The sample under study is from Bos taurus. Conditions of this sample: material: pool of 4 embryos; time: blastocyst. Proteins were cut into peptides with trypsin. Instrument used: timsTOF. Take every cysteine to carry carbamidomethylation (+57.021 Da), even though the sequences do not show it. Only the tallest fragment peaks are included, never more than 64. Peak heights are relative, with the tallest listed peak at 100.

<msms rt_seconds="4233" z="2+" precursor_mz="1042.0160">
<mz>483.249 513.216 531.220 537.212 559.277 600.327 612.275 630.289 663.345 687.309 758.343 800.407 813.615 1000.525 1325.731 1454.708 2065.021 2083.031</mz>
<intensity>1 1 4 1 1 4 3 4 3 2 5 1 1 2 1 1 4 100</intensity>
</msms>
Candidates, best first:
1. CPSVSVGAPDLSLEAPEGGIK (strong)
Molecular formula: C89H147N23O32S; Theoretical neutral mass: 2082.0303 Da; Mass error: -6.2 ppm; Intensity explained: 93%; Bond coverage: 7 of 20; Observed mass: 2082.017 Da; Stretches of unproven order: C1-S5, P9-L11, S12-L13, E14-A15, P16-K21
Fragment matches:
ion	m/z
b5-18	513.216
b5	531.220
y6	600.327
b6-18	612.275
b6	630.289
y13(2+)	663.345
b7	687.309
b8	758.343
y8	800.407
y10	1000.525
precursor	2083.031